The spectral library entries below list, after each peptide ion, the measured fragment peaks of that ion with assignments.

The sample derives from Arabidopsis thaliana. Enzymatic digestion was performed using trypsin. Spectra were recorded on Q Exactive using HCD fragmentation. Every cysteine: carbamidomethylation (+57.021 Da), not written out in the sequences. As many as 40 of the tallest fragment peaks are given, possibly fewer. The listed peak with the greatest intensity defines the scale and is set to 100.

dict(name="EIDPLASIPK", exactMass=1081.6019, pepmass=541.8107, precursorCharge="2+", mz_values=np.array([120.081, 129.066, 129.102, 136.076, 147.113, 173.435, 183.150, 185.165, 197.129, 211.144, 215.139, 219.150, 225.124, 226.155, 229.155, 233.166, 244.166, 247.144, 261.160, 281.149, 282.181, 295.166, 340.151, 351.203, 357.251, 363.232, 369.214, 393.251, 397.208, 437.204, 444.283, 464.287, 466.230, 482.299, 484.240, 515.320, 579.315, 628.405, 725.458, 840.484]), intensity_values=np.array([22, 13, 12, 19, 14, 11, 27, 10, 74, 21, 100, 23, 31, 14, 14, 16, 100, 25, 21, 12, 19, 26, 15, 21, 11, 40, 20, 11, 13, 22, 18, 22, 25, 11, 13, 47, 19, 26, 53, 25]), label=["", "", "y1-H2O", "", "y1", "", "int(PL-CO)", "", "", "int(PL)", "a2", "", "b2-H2O", "y2-H2O", "", "", "y2", "", "", "", "int(PLA)", "", "b3-H2O", "", "y3", "y7 2+", "int(PLAS)", "", "int(DPLA)", "b4-H2O", "y4", "", "", "int(PLASI)", "", "y5", "", "y6", "y7", "y8"])
Confidence: firm, 99%